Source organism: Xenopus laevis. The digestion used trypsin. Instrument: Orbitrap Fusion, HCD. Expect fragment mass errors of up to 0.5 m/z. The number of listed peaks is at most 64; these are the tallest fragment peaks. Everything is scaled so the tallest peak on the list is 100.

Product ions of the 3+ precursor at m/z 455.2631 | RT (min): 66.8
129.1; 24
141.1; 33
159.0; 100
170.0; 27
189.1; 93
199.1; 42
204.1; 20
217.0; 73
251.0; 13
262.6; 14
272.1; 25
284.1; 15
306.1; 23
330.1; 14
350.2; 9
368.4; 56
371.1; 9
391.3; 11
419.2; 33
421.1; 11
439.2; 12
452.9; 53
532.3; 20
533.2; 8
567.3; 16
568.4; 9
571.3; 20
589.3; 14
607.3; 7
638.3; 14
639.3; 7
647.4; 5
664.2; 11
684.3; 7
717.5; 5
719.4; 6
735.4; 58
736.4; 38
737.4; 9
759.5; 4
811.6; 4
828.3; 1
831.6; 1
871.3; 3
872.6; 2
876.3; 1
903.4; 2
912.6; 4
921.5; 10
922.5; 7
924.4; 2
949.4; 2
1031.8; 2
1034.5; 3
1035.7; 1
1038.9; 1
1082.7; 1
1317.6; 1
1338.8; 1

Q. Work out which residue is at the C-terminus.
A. Lysine, symbol K.

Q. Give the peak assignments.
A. {"204.1": "y(2) +GK", "567.3": "y(5) +HIL", "284.1": "y(5)^2+", "638.3": "y(6) +A", "735.4": "y(7) +P", "368.4": "y(7)^2+", "921.5": "y(8) +W", "1034.5": "y(9) +L", "217.0": "b(2) +SE", "330.1": "b(3) +L", "129.1": "y(1)-18", "199.1": "b(2)-18", "189.1": "a(2)", "159.0": "imm W", "639.3": "y(6) isotope", "922.5": "y(8) isotope", "1035.7": "y(9) isotope"}

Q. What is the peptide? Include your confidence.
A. SELLWPAHILGK
ID confidence: 99%

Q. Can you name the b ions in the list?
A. b2 and b3.

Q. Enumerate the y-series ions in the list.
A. y2, y5, y6, y7, y8 and y9.

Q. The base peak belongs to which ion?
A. Identity of m/z 159.0: imm W - the immonium ion of tryptophan.